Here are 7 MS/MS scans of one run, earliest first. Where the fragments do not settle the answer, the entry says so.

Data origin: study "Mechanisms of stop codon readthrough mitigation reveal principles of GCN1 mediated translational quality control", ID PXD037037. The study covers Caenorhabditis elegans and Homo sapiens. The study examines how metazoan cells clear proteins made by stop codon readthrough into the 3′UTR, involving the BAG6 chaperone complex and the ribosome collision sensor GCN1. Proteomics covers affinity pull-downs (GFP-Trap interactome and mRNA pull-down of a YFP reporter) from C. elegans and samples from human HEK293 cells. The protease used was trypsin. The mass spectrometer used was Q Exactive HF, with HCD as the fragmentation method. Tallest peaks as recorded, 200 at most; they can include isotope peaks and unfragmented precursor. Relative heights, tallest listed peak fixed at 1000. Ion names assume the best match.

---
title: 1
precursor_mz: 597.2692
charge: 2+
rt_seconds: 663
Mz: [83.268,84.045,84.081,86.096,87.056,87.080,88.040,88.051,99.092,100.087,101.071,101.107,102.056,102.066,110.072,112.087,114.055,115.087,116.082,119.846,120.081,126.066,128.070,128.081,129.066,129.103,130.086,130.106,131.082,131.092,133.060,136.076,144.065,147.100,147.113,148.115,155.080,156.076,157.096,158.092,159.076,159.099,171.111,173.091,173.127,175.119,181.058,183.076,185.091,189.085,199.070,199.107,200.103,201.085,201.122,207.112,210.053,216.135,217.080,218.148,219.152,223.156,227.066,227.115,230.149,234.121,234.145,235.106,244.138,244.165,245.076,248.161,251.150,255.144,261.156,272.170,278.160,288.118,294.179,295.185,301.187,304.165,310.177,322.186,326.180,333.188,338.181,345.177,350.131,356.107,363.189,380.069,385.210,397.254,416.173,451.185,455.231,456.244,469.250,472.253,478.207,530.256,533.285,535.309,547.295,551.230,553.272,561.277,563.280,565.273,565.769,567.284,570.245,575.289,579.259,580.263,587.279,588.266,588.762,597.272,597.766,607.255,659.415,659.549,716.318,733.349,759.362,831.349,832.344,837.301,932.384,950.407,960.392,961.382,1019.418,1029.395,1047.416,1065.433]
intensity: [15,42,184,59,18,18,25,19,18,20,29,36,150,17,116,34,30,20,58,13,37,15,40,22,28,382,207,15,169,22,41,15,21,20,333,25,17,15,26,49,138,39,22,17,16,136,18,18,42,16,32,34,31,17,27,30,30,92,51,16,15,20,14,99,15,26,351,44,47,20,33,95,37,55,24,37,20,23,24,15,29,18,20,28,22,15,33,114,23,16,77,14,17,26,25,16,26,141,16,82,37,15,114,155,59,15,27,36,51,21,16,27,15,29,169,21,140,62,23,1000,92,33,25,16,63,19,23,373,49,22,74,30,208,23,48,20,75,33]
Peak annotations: nothing assigned
Peptide call: not identified
Observed mass: 1192.524 Da

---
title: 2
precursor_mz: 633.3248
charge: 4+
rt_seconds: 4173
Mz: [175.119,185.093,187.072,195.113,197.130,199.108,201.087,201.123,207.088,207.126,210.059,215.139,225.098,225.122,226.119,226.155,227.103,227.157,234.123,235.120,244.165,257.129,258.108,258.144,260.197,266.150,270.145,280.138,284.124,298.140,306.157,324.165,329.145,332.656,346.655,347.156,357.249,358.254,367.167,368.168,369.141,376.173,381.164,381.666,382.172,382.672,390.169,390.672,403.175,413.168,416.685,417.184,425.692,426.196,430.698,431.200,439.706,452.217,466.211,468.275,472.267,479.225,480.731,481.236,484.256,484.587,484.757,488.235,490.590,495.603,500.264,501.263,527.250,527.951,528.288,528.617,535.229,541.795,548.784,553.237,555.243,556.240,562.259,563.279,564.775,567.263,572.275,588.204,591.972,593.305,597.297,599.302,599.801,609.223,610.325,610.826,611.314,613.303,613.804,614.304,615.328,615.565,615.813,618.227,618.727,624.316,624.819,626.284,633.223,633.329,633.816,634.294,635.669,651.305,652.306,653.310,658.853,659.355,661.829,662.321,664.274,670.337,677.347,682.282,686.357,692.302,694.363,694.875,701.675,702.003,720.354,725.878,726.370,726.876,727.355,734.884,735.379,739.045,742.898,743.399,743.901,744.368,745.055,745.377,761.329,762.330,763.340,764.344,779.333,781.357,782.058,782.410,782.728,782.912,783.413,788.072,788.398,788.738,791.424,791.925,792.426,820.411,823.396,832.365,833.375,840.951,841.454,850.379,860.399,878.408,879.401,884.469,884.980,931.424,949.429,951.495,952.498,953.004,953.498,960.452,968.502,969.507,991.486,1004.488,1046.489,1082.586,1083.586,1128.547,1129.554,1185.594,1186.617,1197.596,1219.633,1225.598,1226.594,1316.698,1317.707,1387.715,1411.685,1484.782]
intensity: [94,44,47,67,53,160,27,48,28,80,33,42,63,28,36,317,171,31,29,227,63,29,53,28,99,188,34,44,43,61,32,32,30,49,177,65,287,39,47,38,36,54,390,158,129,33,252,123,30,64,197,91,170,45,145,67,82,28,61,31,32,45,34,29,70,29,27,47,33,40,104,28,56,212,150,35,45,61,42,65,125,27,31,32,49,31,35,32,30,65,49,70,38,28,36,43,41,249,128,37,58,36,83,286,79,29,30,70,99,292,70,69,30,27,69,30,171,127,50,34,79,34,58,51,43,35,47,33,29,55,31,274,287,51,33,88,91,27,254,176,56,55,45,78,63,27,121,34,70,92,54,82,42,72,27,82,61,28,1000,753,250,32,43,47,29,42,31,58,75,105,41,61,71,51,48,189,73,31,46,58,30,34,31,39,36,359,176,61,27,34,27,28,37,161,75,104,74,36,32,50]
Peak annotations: nothing assigned
Peptide call: no peptide assigned
Observed mass: 2529.270 Da

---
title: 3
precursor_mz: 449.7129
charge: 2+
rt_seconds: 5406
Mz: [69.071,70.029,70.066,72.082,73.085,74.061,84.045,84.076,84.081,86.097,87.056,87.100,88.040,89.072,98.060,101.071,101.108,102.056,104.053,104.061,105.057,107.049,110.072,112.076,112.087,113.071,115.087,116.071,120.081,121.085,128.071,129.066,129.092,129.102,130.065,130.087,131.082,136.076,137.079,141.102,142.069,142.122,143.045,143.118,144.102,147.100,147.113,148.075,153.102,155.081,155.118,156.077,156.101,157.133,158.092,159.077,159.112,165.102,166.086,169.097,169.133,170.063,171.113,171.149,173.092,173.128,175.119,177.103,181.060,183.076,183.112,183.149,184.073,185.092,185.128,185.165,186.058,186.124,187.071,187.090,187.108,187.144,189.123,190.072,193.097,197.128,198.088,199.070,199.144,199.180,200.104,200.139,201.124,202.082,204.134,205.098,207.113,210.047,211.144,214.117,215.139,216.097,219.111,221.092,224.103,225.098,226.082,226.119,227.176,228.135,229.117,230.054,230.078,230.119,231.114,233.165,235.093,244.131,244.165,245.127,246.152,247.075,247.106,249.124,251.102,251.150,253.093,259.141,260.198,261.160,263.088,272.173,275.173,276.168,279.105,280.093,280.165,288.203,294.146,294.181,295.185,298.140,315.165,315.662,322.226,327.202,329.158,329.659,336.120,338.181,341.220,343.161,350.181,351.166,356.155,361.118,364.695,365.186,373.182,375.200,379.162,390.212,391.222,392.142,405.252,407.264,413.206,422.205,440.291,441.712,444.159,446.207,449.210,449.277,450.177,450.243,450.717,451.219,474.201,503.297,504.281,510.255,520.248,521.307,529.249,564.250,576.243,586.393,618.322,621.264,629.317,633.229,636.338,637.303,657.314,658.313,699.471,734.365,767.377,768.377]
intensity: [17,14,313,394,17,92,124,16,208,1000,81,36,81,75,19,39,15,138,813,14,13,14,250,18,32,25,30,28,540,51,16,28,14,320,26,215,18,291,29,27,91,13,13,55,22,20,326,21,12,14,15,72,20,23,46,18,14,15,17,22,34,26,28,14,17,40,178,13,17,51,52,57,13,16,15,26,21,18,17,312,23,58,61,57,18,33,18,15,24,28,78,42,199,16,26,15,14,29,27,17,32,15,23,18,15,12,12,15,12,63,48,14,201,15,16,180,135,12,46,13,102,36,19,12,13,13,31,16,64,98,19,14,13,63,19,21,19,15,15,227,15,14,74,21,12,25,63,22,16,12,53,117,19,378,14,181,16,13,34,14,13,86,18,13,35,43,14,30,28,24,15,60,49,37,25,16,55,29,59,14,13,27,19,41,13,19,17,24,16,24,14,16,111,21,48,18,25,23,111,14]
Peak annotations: y(1) +K at 147.113, y(2) +F at 294.181, y(3) +L at 407.264, y(4) +N at 521.307, y(4)^2 at 261.160, y(5) +D at 636.338, y(6) +M at 767.377, b(2) +MM at 263.088, y(1)-H2O at 129.102, y(1)-NH3 at 130.087, y(4)-H2O at 503.297, y(4)-NH3 at 504.281, y(5)-H2O at 618.322, a(2) at 235.093, int(DNL) at 343.161, int(MDN) at 361.118, int(NLF) at 375.200, int(MDNL) at 474.201, imm K-NH3 at 84.081, imm L/I at 86.097, imm N at 87.056, imm D at 88.040, imm K at 101.108, imm M at 104.053, imm F at 120.081, imm L/I iso1 at 87.100, imm M iso1 at 105.057, imm F iso1 at 121.085, y(2) iso1 at 295.185, y(6) iso1 at 768.377
Peptide call: MMDNLFK - fairly high, 95%
Share of listed intensity explained: 40%
Observed mass: 897.411 Da
Residues the ladder does not order: none

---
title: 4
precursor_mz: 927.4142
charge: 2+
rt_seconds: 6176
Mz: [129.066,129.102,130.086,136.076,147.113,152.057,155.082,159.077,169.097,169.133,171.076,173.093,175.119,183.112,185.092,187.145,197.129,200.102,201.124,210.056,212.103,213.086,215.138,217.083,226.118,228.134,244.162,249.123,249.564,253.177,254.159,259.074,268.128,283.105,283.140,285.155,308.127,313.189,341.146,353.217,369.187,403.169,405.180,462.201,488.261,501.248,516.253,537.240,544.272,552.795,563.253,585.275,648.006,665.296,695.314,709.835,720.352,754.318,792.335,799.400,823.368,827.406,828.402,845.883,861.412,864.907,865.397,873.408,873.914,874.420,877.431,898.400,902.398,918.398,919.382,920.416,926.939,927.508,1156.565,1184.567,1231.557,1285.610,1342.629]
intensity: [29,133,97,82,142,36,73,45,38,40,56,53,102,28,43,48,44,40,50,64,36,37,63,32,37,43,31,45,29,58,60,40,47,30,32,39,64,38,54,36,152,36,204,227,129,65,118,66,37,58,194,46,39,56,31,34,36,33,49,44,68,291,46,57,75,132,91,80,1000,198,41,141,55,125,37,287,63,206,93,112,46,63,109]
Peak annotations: nothing assigned
Peptide call: no confident match
Observed mass: 1852.814 Da

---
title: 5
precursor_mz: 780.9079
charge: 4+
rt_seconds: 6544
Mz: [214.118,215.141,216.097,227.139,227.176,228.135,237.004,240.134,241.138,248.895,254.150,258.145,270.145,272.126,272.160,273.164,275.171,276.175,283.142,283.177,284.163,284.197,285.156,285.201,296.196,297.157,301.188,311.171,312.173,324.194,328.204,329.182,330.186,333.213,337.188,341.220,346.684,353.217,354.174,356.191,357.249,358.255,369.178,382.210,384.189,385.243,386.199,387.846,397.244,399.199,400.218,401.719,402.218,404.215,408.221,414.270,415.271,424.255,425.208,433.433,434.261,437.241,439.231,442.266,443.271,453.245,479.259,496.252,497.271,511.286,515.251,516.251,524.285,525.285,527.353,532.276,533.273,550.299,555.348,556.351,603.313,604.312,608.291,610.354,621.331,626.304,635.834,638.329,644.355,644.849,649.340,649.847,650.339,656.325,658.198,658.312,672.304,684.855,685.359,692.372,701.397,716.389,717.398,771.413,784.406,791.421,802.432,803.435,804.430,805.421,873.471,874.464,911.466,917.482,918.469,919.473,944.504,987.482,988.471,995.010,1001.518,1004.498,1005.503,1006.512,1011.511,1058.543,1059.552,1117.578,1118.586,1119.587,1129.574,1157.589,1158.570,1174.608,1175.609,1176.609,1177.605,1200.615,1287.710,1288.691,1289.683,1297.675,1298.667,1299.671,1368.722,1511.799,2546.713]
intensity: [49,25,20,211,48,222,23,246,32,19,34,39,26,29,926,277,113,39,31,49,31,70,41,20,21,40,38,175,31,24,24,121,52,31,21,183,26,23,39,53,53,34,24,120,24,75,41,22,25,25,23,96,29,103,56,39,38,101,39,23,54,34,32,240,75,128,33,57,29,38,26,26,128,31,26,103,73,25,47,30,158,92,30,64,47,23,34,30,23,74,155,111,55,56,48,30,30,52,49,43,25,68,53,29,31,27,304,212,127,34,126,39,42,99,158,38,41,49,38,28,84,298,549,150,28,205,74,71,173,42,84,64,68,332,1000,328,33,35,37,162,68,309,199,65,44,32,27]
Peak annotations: y(3) +FNK at 408.221, y(4) +A at 479.259, y(4)^2 at 240.134, y(5) +A at 550.299, y(6) +A at 621.331, y(6)^2 at 311.171, y(7) +A at 692.372, y(7)^2 at 346.684, y(8)^2 +A at 382.210, y(11)^2 +SNV at 532.276, b(3) +SGL at 258.145, y(20)-NH3^2 at 1001.518, b(4)-H2O at 353.217
Peptide call: SGLIEVVSTSETIADIQLNSSNVAAAAAFNK - low, 60%
Observed mass: 3119.602 Da
Likely co-fragmented peptide: SALIGLSNSLAQEGAK/2 at m/z 779.93, with b(3) at 272.160, y(3) at 275.171, b(4) at 385.243, y(4) at 404.215, b(5) at 442.266, b(6) at 555.348, y(6) at 603.313, y(7) at 716.389, y(10) at 1004.498, y(11) at 1117.578, y(12) at 1174.608

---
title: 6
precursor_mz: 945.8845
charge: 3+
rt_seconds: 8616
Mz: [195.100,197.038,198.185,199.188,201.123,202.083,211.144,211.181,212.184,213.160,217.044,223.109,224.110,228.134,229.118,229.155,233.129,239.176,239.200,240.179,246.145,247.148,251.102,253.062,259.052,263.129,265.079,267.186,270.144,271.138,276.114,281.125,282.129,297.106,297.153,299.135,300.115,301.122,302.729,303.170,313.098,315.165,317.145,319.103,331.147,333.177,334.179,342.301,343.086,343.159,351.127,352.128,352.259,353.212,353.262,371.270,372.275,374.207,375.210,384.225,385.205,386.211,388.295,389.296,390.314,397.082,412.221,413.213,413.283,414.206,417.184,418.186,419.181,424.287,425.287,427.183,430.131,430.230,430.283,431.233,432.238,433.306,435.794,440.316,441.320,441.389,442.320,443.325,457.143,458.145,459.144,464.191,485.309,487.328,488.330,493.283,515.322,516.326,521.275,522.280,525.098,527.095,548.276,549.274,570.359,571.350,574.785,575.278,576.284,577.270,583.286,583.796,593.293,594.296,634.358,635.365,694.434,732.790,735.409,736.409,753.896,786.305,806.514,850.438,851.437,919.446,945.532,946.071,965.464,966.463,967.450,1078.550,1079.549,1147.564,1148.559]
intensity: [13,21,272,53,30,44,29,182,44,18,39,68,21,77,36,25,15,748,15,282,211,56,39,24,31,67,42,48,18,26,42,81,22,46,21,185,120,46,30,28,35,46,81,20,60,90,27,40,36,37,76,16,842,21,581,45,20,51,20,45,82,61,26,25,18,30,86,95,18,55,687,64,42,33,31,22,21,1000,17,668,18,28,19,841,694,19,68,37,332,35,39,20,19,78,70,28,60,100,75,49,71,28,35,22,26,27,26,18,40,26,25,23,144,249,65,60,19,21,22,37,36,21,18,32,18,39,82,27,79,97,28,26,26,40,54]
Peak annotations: nothing assigned
Peptide call: no peptide assigned
Observed mass: 2834.632 Da

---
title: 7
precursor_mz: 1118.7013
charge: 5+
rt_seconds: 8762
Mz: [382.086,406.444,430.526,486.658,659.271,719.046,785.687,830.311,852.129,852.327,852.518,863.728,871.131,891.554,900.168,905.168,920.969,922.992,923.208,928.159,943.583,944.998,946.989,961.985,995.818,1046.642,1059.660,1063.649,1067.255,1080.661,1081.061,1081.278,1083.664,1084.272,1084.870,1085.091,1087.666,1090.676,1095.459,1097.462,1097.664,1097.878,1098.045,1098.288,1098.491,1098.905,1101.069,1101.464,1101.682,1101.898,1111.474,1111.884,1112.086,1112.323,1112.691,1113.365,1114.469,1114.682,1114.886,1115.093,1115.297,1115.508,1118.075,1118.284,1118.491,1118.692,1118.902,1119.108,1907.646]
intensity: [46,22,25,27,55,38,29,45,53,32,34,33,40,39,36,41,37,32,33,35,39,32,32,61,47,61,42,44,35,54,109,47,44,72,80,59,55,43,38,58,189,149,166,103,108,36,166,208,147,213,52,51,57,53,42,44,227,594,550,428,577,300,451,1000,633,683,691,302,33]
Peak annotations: nothing assigned
Peptide call: unassigned
Observed mass: 5588.470 Da